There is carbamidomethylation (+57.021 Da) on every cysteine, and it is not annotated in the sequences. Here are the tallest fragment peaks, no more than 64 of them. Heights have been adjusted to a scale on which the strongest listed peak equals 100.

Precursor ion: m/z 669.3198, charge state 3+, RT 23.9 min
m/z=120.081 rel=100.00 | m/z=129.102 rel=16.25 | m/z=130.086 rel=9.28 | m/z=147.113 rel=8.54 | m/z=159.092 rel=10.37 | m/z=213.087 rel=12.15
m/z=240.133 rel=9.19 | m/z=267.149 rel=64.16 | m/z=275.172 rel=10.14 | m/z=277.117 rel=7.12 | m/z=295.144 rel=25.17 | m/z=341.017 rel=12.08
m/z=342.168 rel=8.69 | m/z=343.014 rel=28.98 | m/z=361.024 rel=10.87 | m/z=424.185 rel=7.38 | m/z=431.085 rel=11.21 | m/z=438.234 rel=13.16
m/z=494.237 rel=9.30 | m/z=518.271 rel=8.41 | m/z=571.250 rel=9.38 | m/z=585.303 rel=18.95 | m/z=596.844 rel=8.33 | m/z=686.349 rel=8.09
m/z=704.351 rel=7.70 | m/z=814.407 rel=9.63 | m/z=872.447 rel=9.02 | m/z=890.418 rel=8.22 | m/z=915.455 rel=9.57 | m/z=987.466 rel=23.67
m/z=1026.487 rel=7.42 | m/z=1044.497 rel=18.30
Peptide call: KEGTVNSVGM[Oxidation]PDAWANWK
Probability correct: 0.90
Next best: nothing close
Modified residues: oxidation on M10
Molecular formula: C88H132N24O28S
Monoisotopic mass: 2004.9364 Da
Mass error: +0.6 ppm
Bonds covered: 6 of 17
Precursor neutral mass: 2004.938 Da
Residues the ladder does not order: K1-G9, D12-A13, A15-W17
Fragment assignments: 129.10: y1-H2O, 130.09: y1-NH3, 147.11: y1, 159.09: immonium W, 240.13: b2-H2O, 494.24: y8²⁺, 518.27: y4, 704.35: y5, 872.45: b9, 890.42: y7, 987.47: y8
Probably mixed in: FFETQTFYQK (2+), giving 275.17: y2, 295.14: b2, 424.19: b3, 438.23: y3, 585.30: y4, 686.35: y5, 814.41: y6, 915.46: y7, 1044.50: y8

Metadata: The proteins were cleaved with trypsin. Spectrometer: Orbitrap Astral.